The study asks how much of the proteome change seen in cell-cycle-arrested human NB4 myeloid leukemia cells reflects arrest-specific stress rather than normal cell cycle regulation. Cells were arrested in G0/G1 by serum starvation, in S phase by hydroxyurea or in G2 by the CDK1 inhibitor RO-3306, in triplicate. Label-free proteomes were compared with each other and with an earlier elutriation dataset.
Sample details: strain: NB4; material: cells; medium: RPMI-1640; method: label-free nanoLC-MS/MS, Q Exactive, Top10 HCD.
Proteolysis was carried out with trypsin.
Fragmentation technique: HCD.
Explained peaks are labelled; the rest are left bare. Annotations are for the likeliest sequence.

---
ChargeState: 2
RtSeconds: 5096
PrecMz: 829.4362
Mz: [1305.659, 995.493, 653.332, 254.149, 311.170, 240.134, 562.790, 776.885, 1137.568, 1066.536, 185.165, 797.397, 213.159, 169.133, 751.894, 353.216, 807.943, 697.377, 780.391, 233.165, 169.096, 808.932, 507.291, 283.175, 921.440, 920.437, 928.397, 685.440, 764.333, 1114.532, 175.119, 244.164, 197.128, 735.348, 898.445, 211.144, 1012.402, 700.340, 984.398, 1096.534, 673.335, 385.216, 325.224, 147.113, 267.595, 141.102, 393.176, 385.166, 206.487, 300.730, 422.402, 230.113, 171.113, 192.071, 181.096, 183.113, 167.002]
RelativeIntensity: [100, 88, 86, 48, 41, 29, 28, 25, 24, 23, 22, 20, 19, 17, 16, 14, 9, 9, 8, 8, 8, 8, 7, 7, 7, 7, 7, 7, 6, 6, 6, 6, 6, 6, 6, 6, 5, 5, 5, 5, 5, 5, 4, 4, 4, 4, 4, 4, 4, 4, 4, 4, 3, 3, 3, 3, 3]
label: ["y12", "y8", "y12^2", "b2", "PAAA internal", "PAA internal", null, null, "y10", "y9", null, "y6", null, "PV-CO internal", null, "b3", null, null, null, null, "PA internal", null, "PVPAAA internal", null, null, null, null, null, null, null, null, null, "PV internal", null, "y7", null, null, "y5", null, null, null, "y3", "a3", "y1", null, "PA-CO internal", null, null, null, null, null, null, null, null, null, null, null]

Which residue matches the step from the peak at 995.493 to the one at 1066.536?
The observed gap, 71.043, agrees with the residue mass of alanine (A), 71.037.

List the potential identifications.
[+43.0058]-LPVPAAAPTPWETHK
ID confidence: 0.99

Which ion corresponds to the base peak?
Ion y12 is the peak at m/z 1305.659: the last 12 residues (PAAAPTPWETHK), charge 1+.

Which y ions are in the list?
y1, y3, y5, y6, y7, y8, y9, y10 and y12.

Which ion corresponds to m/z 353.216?
m/z 353.216, ion b3, the first 3 residues (LPV), charge 1+.